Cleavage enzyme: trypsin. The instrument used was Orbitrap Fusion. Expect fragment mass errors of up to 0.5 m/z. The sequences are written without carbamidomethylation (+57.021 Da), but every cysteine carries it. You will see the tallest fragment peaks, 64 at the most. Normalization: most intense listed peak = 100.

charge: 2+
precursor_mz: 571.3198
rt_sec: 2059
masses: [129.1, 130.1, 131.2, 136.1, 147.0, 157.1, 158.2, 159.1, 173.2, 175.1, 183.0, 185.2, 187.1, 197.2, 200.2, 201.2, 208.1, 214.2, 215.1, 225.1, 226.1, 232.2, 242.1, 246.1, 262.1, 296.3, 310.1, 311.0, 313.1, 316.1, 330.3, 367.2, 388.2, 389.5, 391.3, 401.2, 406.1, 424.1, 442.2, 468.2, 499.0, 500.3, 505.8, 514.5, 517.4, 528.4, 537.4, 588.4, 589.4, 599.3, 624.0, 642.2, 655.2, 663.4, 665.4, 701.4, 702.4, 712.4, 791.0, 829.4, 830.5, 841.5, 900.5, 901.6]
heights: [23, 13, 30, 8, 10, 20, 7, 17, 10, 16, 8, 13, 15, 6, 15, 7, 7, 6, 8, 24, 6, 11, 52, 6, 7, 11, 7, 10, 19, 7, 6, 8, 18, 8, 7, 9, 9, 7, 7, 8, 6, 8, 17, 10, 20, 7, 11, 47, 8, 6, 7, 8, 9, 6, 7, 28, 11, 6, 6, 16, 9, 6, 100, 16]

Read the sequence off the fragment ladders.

Given a precursor m/z of 571.3198 and a charge of 2+, the neutral mass equals 1140.625 Da.

For the y series, read from the C-terminus and start from water plus a proton (19.018):
y1 175.1: +156.1 = R
y2 232.2: +57.1 = G
y? 388.2: +156.0 = a gap (could be R, or G + V, in either order)
y? 517.4: +129.2 = E
y? 588.4: +71.0 = A
y? 701.4: +113.0 = L/I
y? 829.4: +128.0 = K/Q
y? 900.5: +71.1 = A
From the last y ion up to MH+: 241.1 = a gap (could be K/Q + L/I, in either order)

b-ion ladder, read starting at the N-terminus, from a single proton (1.007):
b2 242.1: +241.1 = a gap (could be K/Q + L/I, in either order)
b3 313.1: +71.0 = A

Result: [241.1]A(K/Q)LAE[156.0]GR, incomplete where a mass is shown. Any L could be I.

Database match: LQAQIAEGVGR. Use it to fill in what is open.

241.1: LQ, 241.143 by calculation
156.0: GV, 156.090 by calculation
Calculated mass 1140.625 Da; observed 1140.625 Da.

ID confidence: 99%
Interpreted peaks:
| m/z | ion |
|---|---|
| 900.5 | y9 |
| 242.1 | b2 |
| 588.4 | y6 |
| 701.4 | y7 |
| 225.1 | b2-NH3 |
| 517.4 | y5 |
| 313.1 | b3 |
| 388.2 | y4 |
| 901.6 | y9 iso1 |
| 829.4 | y8 |
| 175.1 | y1 |
| 702.4 | y7 iso1 |
| 537.4 | b5-NH3 |
| 232.2 | y2 |
| 830.5 | y8 iso1 |
| 215.1 | y2-NH3 |
| 589.4 | y6 iso1 |
| 500.3 | y5-NH3 |
| 424.1 | b4-NH3 |